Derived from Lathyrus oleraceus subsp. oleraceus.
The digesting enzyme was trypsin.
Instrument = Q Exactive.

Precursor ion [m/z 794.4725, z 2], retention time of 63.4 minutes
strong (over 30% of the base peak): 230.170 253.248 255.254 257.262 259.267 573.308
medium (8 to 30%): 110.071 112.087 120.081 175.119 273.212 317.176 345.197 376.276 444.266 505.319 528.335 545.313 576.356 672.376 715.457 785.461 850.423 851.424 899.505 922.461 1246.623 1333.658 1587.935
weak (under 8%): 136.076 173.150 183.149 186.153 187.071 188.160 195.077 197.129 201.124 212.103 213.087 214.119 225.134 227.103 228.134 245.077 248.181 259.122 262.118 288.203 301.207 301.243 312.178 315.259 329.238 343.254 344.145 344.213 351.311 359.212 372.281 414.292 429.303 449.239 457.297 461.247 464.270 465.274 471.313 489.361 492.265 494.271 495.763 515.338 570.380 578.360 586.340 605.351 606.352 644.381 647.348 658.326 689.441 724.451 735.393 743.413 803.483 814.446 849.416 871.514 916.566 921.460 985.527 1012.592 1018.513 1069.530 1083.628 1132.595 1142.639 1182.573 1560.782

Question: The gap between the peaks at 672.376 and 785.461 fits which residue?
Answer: The spacing of 113.085 matches leucine or isoleucine (L/I), whose residue mass is 113.084.

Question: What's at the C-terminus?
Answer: K (lysine).

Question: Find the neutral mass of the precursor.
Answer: Result 1586.930 Da; calc: (m/z − 1.00728) × 2.

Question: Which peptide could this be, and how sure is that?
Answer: (+229.16)-VDEVINIAEK(+229.16)
Match confidence: secure
Other possibilities: none found

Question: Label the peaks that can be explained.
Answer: tag ion = 230.17; b3 = 573.31; b4 = 672.38; y1 = 376.28; b2 = 444.27; parent = 1587.94; b6 = 899.51; b5 = 785.46; y3 = 576.36; y2 = 505.32; a3 = 545.31; a1 = 301.24; y5 = 803.48; a4 = 644.38; b1 = 329.24; y6 = 916.57; y4 = 689.44; b8 = 1083.63; b7 = 1012.59; a6 = 871.51

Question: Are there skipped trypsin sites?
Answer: None present.